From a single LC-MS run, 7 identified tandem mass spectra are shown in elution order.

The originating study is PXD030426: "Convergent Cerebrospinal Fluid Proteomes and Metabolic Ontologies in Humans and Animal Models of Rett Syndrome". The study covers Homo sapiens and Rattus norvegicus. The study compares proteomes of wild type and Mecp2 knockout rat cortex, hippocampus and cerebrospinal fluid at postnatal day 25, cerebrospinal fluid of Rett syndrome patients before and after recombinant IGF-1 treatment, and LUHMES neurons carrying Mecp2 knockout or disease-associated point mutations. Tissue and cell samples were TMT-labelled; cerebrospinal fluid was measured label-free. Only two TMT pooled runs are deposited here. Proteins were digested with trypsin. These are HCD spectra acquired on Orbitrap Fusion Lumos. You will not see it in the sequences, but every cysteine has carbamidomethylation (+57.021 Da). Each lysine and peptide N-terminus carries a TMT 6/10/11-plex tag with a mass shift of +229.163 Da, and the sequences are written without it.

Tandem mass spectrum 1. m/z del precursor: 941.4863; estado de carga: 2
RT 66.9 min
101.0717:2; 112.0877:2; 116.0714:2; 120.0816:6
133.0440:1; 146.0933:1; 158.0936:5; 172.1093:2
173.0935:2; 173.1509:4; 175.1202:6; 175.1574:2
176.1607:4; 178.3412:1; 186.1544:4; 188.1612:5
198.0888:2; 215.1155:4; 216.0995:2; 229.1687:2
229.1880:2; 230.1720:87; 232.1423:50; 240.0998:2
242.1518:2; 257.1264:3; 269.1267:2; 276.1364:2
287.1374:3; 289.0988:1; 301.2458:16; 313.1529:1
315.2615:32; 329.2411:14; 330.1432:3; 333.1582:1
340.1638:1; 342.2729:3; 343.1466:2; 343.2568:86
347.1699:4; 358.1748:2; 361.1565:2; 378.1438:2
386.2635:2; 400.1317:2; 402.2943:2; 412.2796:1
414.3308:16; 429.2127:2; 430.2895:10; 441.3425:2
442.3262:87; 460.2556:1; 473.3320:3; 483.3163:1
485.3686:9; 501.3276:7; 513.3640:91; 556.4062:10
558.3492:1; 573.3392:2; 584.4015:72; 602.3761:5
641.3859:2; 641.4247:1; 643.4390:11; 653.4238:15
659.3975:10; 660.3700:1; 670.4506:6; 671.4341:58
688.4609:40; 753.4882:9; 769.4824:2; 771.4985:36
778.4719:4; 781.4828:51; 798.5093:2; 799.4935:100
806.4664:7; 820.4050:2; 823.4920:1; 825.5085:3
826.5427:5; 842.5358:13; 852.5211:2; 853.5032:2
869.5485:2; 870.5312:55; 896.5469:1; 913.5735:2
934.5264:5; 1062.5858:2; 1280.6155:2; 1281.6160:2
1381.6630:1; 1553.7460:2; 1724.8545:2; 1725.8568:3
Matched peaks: y1 +R = 175.1202; y2 +G = 232.1423; y3 +D = 347.1699; y4 +I = 460.2556; y5 +L = 573.3392; y6 +S = 660.3700; y7 +C = 820.4050; y11 = 1280.6155; y12 +T = 1381.6630; y14 +TA = 1553.7460; b1 +V = 329.2411; b2 +T = 430.2895; b3 +A = 501.3276; b4 +T = 602.3761; b5 +G = 659.3975; b6 +F = 806.4664; b7 +Q = 934.5264; b8 +Q = 1062.5858; y1-17 = 158.0936; y2-17 = 215.1155; y3-17 = 330.1432; b2-18 = 412.2796; b3-18 = 483.3163; b5-18 = 641.3859; a1 = 301.2458; a2 = 402.2943; a3 = 473.3320; a6 = 778.4719; imm. Q = 101.0717; imm. R-17 = 112.0877; imm. F = 120.0816; imm. C(cam) = 133.0440; cleaved tag = 230.1720; y11 13C = 1281.6160
Top candidate: VTATGFQQCSLIDGR
Certainty: 0.90
Other contenders: none
Calculated mass: 1880.9617 Da
Observed mass: 1880.958 Da
Order not fixed by the main ion series: none

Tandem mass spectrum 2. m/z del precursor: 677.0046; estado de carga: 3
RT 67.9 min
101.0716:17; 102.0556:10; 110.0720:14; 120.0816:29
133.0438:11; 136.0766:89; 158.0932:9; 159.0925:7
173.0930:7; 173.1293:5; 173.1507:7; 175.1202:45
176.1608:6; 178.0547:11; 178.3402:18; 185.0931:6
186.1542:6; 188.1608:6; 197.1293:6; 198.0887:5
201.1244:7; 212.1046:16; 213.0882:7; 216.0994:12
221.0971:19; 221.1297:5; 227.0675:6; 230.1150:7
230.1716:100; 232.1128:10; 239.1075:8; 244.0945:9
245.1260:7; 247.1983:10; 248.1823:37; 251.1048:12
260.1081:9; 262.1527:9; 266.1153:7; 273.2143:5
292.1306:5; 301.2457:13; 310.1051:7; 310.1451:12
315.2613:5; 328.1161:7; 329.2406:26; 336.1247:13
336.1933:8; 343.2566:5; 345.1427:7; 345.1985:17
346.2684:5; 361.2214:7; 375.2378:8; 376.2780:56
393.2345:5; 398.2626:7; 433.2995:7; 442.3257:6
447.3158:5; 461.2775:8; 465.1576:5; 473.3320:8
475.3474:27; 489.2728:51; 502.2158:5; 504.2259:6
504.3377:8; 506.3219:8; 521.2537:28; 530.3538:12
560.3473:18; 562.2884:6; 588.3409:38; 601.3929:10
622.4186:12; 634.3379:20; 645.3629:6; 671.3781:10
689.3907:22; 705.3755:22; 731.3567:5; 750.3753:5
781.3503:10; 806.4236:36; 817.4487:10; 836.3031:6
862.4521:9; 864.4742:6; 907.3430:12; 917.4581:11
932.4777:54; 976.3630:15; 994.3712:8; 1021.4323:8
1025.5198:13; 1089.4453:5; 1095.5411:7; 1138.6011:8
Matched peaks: y1 +R = 175.1202; y2 +S = 262.1527; y3 +V = 361.2214; y4 +C = 521.2537; y5 +L = 634.3379; y6 +A = 705.3755; y7 +T = 806.4236; b1 +V = 329.2406; b2 +C = 489.2728; b3 +V = 588.3409; b4 +T = 689.3907; b5 +Q = 817.4487; b6 +D = 932.4777; b7 +Y = 1095.5411; y1-17 = 158.0932; y2-17 = 245.1260; y4-17 = 504.2259; y8-17 = 917.4581; b4-18 = 671.3781; a1 = 301.2457; a2 = 461.2775; a3 = 560.3473; int. TQD = 345.1427; imm. Q = 101.0716; imm. C(cam) = 133.0438; imm. Y = 136.0766; cleaved tag = 230.1716
Top candidate: VCVTQDYQTALCVSR
Certainty: 0.99
Other contenders: none
Calculated mass: 2027.9971 Da
Observed mass: 2027.992 Da
Order not fixed by the main ion series: none

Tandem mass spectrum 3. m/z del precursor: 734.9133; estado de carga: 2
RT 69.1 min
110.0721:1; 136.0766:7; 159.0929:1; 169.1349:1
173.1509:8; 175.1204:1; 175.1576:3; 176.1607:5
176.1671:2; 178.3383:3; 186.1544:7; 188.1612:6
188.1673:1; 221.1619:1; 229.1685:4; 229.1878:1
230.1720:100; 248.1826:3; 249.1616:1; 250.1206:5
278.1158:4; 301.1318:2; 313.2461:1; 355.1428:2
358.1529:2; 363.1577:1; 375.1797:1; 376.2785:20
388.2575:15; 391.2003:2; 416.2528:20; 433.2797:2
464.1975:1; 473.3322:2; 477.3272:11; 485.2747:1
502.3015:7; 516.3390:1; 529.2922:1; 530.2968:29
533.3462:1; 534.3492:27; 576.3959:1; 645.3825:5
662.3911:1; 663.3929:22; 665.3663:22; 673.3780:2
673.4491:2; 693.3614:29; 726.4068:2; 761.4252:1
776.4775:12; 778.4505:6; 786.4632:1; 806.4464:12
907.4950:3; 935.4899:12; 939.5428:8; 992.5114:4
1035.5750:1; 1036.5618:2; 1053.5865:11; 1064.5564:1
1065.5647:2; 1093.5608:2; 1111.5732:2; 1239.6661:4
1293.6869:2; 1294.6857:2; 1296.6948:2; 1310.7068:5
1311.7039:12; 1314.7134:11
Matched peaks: y1 +K = 376.2785; y2 +T = 477.3272; y3 +G = 534.3492; y4 +E = 663.3929; y5 +I = 776.4775; y6 +Y = 939.5428; y7 +N = 1053.5865; b1 +W = 416.2528; b2 +N = 530.2968; b3 +Y = 693.3614; b4 +I = 806.4464; b5 +E = 935.4899; b6 +G = 992.5114; b7 +T = 1093.5608; y3-18 = 516.3390; y4-18 = 645.3825; y7-18 = 1035.5750; y7-17 = 1036.5618; a1 = 388.2575; a2 = 502.3015; a3 = 665.3663; a4 = 778.4505; a5 = 907.4950; a7 = 1065.5647; prec-17^2+ = 726.4068; int. NY-28 = 250.1206; int. NY = 278.1158; int. NYI = 391.2003; imm. Y = 136.0766; imm. W = 159.0929; cleaved tag = 230.1720
Top candidate: WNYIEGTK
Certainty: 0.99
Other contenders: none
Calculated mass: 1467.8128 Da
Observed mass: 1467.812 Da
Order not fixed by the main ion series: none

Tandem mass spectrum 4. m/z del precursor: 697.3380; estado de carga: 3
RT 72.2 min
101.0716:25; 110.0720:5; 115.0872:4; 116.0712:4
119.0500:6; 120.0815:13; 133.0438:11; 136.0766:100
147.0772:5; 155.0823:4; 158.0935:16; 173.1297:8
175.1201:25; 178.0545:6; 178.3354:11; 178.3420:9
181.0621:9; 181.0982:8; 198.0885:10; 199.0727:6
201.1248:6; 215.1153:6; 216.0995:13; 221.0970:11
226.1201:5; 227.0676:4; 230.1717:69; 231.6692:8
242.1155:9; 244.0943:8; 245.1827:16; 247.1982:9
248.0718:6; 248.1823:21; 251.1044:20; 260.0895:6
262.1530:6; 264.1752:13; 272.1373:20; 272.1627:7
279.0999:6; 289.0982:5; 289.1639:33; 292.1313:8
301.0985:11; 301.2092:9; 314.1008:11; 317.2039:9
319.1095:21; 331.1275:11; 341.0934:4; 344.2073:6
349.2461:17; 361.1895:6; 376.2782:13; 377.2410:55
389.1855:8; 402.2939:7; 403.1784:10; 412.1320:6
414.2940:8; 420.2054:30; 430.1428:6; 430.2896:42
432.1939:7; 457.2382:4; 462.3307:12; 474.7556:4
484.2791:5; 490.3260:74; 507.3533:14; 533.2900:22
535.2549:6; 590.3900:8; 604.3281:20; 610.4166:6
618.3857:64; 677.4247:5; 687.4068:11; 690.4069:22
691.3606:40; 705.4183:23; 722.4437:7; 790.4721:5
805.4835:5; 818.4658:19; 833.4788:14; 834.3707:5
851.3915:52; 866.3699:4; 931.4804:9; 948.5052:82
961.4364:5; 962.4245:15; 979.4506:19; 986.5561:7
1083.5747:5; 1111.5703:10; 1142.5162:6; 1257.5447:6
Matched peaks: y1 +R = 175.1201; y3 +GG = 289.1639; y4 +M = 420.2054; y5 +L = 533.2900; y6 +A = 604.3281; y7 +S = 691.3606; y8 +C = 851.3915; y9 +Q = 979.4506; y10 +Y = 1142.5162; y11 +D = 1257.5447; b1 +F = 377.2410; b2 +I = 490.3260; b3 +Q = 618.3857; b4 +S = 705.4183; b5 +Q = 833.4788; b6 +D = 948.5052; b7 +Y = 1111.5703; y1-17 = 158.0935; y2-17 = 215.1153; y3-17 = 272.1373; y4-17 = 403.1784; y8-17 = 834.3707; y9-18 = 961.4364; y9-17 = 962.4245; b4-18 = 687.4068; b6-17 = 931.4804; a1 = 349.2461; a2 = 462.3307; a3 = 590.3900; a4 = 677.4247; a5 = 805.4835; a7 = 1083.5747; int. QS-18 = 198.0885; int. QS = 216.0995; int. QD = 244.0943; int. CS = 248.0718; int. DY-28 = 251.1044; int. SAL = 272.1627; int. DY = 279.0999; int. QC = 289.0982; int. YQ = 292.1313; int. CSA-18 = 301.0985; int. CSA = 319.1095; int. SQD = 331.1275; int. CSAL = 432.1939; imm. Q = 101.0716; imm. F = 120.0815; imm. C(cam) = 133.0438; imm. Y = 136.0766; cleaved tag = 230.1717
Top candidate: FIQSQDYQCSALMGGR
Certainty: 0.99
Other contenders: none
Calculated mass: 2088.9924 Da
Observed mass: 2088.992 Da
Order not fixed by the main ion series: none

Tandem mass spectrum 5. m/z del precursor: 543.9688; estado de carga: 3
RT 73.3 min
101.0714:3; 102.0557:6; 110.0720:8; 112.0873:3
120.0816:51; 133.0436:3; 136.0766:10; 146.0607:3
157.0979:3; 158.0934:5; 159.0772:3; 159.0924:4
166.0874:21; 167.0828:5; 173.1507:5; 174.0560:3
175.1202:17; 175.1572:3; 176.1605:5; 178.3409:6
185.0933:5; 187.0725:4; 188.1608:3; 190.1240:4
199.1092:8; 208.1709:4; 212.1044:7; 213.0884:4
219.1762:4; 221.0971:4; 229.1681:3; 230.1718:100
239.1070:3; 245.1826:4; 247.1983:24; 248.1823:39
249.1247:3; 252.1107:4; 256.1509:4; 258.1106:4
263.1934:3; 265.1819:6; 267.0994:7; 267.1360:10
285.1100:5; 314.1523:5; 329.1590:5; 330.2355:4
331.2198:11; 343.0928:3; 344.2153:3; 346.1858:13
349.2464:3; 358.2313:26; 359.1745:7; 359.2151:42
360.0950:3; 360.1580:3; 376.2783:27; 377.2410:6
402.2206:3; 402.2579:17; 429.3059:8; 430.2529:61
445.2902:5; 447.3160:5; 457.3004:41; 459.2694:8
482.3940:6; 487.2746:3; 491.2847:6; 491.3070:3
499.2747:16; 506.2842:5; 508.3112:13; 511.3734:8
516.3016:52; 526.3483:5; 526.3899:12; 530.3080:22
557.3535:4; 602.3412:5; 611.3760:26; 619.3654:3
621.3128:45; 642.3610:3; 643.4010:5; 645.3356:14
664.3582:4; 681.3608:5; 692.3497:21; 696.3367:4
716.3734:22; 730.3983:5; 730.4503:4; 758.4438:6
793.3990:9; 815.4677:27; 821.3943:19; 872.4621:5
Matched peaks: y1 +R = 175.1202; y3 +GN = 346.1858; y4 +L = 459.2694; y5 +A = 530.3080; y6 +D = 645.3356; y7 +A = 716.3734; y9 +GV = 872.4621; b1 +Q = 358.2313; b2 +V = 457.3004; b4 +PG = 611.3760; b5 +F = 758.4438; b6 +G = 815.4677; y1-17 = 158.0934; y3-17 = 329.1590; a1 = 330.2355; a2 = 429.3059; a5 = 730.4503; int. ADA = 258.1106; int. PGFG = 359.1745; imm. Q = 101.0714; imm. R-17 = 112.0873; imm. F = 120.0816; cleaved tag = 230.1718
Top candidate: QVPGFGVADALGNR
Certainty: 0.99
Other contenders: none
Calculated mass: 1628.8837 Da
Observed mass: 1628.885 Da
Order not fixed by the main ion series: P3-G4, G12-N13

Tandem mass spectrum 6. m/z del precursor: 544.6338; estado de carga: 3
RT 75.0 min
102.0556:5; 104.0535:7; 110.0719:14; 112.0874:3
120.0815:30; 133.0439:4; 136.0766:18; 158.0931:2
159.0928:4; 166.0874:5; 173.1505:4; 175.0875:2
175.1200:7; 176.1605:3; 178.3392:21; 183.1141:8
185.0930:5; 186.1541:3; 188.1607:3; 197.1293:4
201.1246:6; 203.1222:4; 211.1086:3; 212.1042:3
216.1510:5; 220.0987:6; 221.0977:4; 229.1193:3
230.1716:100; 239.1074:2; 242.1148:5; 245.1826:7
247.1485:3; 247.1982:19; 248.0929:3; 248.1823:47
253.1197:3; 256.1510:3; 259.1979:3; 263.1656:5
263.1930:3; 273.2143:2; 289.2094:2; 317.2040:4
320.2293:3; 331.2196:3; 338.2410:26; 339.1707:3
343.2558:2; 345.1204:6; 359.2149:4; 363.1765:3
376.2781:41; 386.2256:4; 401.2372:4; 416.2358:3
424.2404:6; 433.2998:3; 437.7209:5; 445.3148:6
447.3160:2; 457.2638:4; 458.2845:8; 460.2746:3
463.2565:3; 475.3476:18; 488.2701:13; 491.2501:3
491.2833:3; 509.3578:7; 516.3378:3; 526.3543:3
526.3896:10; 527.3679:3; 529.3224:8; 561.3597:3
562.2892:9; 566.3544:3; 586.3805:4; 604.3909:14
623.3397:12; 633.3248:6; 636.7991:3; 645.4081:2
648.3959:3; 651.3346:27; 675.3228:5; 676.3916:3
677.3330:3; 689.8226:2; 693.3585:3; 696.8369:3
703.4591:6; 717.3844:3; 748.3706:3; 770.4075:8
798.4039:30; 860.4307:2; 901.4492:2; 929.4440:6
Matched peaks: y1 +K = 376.2781; y2 +V = 475.3476; y3 +E = 604.3909; y4 +V = 703.4591; b2 +GN = 401.2372; b3 +S = 488.2701; b4 +Y = 651.3346; b5 +F = 798.4039; b6 +M = 929.4440; y3-18 = 586.3805; b4-18 = 633.3248; a1 = 259.1979; a3 = 460.2746; a4 = 623.3397; a5 = 770.4075; a6 = 901.4492; imm. E = 102.0556; imm. M = 104.0535; imm. F = 120.0815; imm. Y = 136.0766; cleaved tag = 230.1716
Top candidate: GNSYFMVEVK
Certainty: 0.99
Other contenders: none
Calculated mass: 1630.8795 Da
Observed mass: 1630.880 Da
Order not fixed by the main ion series: G1-N2

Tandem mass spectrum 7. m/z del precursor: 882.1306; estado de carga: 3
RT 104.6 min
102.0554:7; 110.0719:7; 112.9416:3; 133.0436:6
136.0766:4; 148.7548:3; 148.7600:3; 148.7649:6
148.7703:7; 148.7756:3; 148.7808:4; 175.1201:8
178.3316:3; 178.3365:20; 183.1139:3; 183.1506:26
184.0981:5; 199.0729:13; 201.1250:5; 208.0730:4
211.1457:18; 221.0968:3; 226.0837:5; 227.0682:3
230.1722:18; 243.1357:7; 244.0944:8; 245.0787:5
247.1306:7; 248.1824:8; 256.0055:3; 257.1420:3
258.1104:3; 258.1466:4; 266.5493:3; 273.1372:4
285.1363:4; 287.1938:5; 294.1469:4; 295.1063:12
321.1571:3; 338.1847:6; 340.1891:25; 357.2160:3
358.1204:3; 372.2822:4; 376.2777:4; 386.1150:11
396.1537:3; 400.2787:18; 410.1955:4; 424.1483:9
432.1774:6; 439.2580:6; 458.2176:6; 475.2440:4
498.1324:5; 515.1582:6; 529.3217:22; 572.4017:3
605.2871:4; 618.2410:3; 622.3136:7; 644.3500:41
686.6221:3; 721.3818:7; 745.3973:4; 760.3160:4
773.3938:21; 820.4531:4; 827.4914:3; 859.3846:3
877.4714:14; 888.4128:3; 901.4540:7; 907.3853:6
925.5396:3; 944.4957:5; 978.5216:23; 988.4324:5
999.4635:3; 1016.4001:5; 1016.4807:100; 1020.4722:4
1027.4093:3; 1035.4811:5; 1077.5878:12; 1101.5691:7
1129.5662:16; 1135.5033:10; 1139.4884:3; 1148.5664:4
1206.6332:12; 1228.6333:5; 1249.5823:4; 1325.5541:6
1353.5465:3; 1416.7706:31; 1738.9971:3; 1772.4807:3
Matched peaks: y1 +R = 175.1201; y2 +Y = 338.1847; y3 +H = 475.2440; y4 +F = 622.3136; y5 +V = 721.3818; y6 +V = 820.4531; y7 +G = 877.4714; y8 +T = 978.5216; y9 +V = 1077.5878; y10 +E = 1206.6332; y12 +PL = 1416.7706; b1 +G = 287.1938; b2 +I = 400.2787; b3 +E = 529.3217; b4 +D = 644.3500; b5 +E = 773.3938; b6 +Q = 901.4540; b7 +D = 1016.4807; b8 +L = 1129.5662; b9 +V = 1228.6333; y2-17 = 321.1571; y3-17 = 458.2176; y4-17 = 605.2871; a2 = 372.2822; a5 = 745.3973; a8 = 1101.5691; int. VT-18 = 183.1139; int. PL-28 = 183.1506; int. VT = 201.1250; int. PL = 211.1457; int. ED-18 = 227.0682; int. IE = 243.1357; int. QD = 244.0944; int. ED = 245.0787; int. FH-28 = 257.1420; int. EQ = 258.1104; int. VTG = 258.1466; int. FH = 285.1363; int. PLE = 340.1891; int. VTGV = 357.2160; int. VPLE = 439.2580; imm. E = 102.0554; imm. H = 110.0719; imm. Y = 136.0766; cleaved tag = 230.1722
Top candidate: GIEDEQDLVPLEVTGVVFHYR
Certainty: 0.99
Other contenders: none
Calculated mass: 2643.3747 Da
Observed mass: 2643.370 Da
Order not fixed by the main ion series: P10-L11